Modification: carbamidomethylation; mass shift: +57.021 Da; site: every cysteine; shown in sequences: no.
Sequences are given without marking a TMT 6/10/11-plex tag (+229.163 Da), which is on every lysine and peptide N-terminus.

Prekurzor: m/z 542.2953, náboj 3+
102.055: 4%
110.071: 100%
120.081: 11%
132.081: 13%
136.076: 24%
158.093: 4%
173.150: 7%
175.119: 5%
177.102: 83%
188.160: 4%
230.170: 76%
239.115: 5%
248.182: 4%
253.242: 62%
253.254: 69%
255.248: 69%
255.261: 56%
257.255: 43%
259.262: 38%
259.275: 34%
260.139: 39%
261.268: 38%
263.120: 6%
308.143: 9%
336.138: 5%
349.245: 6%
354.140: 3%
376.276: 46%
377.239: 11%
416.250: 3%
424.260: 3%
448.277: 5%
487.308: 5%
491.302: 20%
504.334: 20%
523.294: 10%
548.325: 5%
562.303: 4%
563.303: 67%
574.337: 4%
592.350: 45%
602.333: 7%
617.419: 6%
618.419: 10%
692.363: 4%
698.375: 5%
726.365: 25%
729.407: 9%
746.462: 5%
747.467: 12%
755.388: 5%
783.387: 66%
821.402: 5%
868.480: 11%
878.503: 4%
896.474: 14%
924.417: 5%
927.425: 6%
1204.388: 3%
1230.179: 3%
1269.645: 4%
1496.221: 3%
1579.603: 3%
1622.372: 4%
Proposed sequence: FADYGLHTDK (confidence 0.99)
Modified residues: only the fixed ones; Molecular formula: C69[13C]8H115N15[15N]2O21; Share of listed intensity explained: 43%; Bonds covered: 9 of 9; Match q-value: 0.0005; Protein: Mannosyl-oligosaccharide glucosidase (MGAL_10B082027, A0A8B6FVC7); Location: 625-634; Measured neutral mass: 1623.864 Da
Assignments: 110.071 = H immonium, 120.081 = F immonium, 136.076 = Y immonium, 230.170 = cleaved tag, 349.245 = a1, 354.140 = internal HTD, 376.276 = y1, 377.239 = b1, 448.277 = b2, 491.302 = y2, 563.303 = b3, 574.337 = y3-H2O, 592.350 = y3, 698.375 = a4, 726.365 = b4, 729.407 = y4, 755.388 = a5, 783.387 = b5, 868.480 = a6, 896.474 = b6

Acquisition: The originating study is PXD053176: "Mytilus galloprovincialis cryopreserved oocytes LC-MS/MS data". Sample source (organism): Mytilus galloprovincialis. Experimental condition: material: oocytes; multiplexed conditions: seawater control, DMSO 1.5 M, ethylene glycol 1.5 M, each cryoprotectant with flash freezing or monitored slow freezing; fraction: 4. Enzyme used for proteolysis: trypsin. Instrument | LTQ Orbitrap Elite.